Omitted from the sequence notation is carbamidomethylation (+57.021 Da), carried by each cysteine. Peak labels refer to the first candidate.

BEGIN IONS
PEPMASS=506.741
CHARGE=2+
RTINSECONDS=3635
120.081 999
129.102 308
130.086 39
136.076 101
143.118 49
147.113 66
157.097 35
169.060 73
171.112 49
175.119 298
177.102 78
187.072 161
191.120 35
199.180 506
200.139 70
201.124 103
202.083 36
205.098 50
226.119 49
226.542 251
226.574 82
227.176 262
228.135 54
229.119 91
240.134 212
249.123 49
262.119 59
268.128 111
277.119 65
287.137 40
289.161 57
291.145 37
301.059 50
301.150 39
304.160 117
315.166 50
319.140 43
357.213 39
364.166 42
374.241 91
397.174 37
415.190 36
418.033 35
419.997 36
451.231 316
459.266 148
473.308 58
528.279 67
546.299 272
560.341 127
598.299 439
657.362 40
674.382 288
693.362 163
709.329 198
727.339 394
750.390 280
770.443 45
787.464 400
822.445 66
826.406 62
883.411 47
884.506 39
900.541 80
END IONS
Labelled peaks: 175.119 = y1; 304.160 = y2; 451.231 = y3; 598.299 = y4; 727.339 = y5; 826.406 = y6; 187.072 = b2; 415.190 = b4; 709.329 = b6; 287.137 = y2-NH3; 291.145 = y4-NH3++; 169.060 = b2-H2O; 268.128 = b3-H2O; 397.174 = b4-H2O; 120.081 = imm F
Suggested sequence: EGVEFFER
Certainty: near certain
Modifications: none; Calculated monoisotopic mass: 1011.4662 Da; Cleavages seen: 6 of 7; From protein: Thymidylate kinase (tmk, A0ABX5QQG4); Position in protein: 151-158; Taxon: Fervidobacterium changbaicum; Observed mass: 1011.467 Da; Stretches of unproven order: E1-G2

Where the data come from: The sample was prepared from Fervidobacterium changbaicum. Conditions of this sample: strain: CBS-1; genome: CP026721. Digestion of the proteins employed trypsin. The mass spectrometer used for acquisition was Orbitrap Exploris 480.